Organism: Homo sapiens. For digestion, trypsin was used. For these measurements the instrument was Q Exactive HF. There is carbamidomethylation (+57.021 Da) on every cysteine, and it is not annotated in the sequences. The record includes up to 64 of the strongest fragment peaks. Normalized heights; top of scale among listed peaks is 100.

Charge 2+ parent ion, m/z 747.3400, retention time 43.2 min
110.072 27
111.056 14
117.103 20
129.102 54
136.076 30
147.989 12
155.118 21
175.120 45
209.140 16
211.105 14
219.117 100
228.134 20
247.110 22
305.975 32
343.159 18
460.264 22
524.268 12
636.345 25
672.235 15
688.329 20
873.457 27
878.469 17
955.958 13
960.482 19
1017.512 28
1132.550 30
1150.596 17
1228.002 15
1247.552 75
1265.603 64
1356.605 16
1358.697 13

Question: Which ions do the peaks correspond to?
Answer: 175.120 is y1, 460.264 is y3, 873.457 is y7, 960.482 is y8, 1017.512 is y9, 1132.550 is y10, 1247.552 is y11, 247.110 is b2, 219.117 is a2, 228.134 is int. VQ

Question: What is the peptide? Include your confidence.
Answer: M[Oxidation]VDDGSGEVQVWR - 0.99

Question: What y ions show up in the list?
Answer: y1, y3, y7, y8, y9, y10 and y11.

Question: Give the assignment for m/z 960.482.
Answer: The ion y8 accounts for m/z 960.482: the last 8 residues (SGEVQVWR), charge 1+.

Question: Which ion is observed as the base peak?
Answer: The peak at m/z 219.117 is assigned to a2, which represents the first 2 residues (MV), charge 1+, minus CO.

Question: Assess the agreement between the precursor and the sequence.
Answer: The theoretical m/z is 747.3381, which gives an error of +2.5 ppm.